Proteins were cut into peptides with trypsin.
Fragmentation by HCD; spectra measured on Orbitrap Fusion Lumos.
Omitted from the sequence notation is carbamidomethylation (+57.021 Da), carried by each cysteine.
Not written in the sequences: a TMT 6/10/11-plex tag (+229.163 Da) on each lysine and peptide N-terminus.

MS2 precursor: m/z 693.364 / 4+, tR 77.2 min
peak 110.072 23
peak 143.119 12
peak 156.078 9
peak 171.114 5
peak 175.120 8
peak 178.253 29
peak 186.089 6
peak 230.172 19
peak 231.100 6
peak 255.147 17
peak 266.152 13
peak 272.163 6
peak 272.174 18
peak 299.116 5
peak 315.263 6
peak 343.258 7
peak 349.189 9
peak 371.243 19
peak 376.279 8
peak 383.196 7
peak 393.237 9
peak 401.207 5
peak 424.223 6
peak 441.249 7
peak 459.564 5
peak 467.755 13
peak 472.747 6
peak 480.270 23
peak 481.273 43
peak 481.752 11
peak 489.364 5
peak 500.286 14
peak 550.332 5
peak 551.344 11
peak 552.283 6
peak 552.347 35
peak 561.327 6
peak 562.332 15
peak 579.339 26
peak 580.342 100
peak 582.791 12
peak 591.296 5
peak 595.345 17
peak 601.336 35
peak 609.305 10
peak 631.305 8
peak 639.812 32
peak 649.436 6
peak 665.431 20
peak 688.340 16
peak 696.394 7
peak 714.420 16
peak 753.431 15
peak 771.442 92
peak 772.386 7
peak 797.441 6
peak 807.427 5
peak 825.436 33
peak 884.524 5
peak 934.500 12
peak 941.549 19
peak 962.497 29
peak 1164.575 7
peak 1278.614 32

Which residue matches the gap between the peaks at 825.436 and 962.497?
Peak-to-peak difference 137.061; matches histidine (H), residue mass 137.059.

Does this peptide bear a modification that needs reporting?
Yes, this peptide carries oxidation on W7.

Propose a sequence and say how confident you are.
IHDTEHW[Oxidation]NPPATGQGIGLTEVPR (prob. 0.90)

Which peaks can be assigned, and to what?
Imm-H (110.072); int GI-28 (143.119); int GI (171.114); y1 (175.120); int GQ (186.089); intact tag (230.172); int TE (231.100); y2-17 (255.147); int PPA (266.152); int GLT (272.163); y2 (272.174); a1 (315.263); b1 (343.258); y3 (371.243); int GLTE (401.207); int PPATG (424.223); b6-18^2 (472.747); b6^2 (481.752); y4 (500.286); int PPATGQ (552.283); b7^2 (582.791); b3 (595.345); y5 (601.336); b8-17^2 (631.305); b8^2 (639.812); b9^2 (688.340); b4 (696.394); y6 (714.420); y7-18 (753.431); y7 (771.442); b11^2 (772.386); a5 (797.441); b5-18 (807.427); b5 (825.436); y8 (884.524); a6 (934.500); y9 (941.549); b6 (962.497); b7 (1164.575); b8 (1278.614)

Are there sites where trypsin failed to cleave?
No.

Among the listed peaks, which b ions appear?
b1, b3, b4, b5, b6, b7, b8, b9 and b11.